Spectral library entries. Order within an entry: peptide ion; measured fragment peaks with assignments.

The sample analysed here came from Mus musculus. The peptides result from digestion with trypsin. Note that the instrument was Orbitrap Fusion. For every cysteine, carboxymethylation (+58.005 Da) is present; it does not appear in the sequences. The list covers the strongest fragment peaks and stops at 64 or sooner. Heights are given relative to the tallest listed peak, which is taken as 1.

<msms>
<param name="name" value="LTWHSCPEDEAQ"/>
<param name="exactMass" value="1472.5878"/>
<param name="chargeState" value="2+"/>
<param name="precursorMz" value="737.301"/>
<mz>129.103 130.051 147.077 157.099 173.470 175.119 183.114 185.093 201.089 201.125 218.115 244.168 245.081 246.158 297.158 305.184 339.169 342.132 356.199 471.176 480.221 538.283 542.215 564.231 565.782 572.202 579.294 601.788 607.294 619.742 625.316 629.575 653.415 659.799 688.282 695.330 703.338 706.339 728.358 728.851 740.314 758.322 764.883 768.320 786.331 808.942 819.911 837.307 894.431 993.504 994.535 997.488 1012.430 1013.417 1109.447 1127.460 1128.446 1129.505 1130.546 1131.533 1200.604 1256.500 1299.548 1327.534</mz>
<intensity>0.194 0.495 1.000 0.078 0.124 0.089 0.090 0.071 0.220 0.235 0.438 0.129 0.068 0.241 0.068 0.086 0.070 0.170 0.069 0.098 0.082 0.153 0.095 0.142 0.107 0.077 0.102 0.087 0.066 0.064 0.135 0.076 0.083 0.068 0.144 0.077 0.102 0.104 0.118 0.122 0.086 0.088 0.079 0.280 0.323 0.077 0.103 0.066 0.131 0.121 0.072 0.089 0.196 0.102 0.114 0.311 0.172 0.105 0.083 0.100 0.079 0.402 0.104 0.255</intensity>
<assignment>"" "y1-NH3" "y1" "" "" "" "" "" "y2-NH3" "" "y2" "" "int(ED)" "" "" "" "" "int(PED)" "" "int(PEDE)" "" "b4" "int(PEDEA)" "b9 2+" "" "int(WHSC)" "" "" "b5-H2O" "b10-H2O 2+" "b5" "" "" "" "y6" "" "" "" "" "" "" "" "" "b6-H2O" "b6" "" "" "" "" "" "" "" "b8" "" "b9-H2O" "b9" "" "" "" "" "" "b10" "a11" "b11"</assignment>
</msms>
Confidence: very high, 99%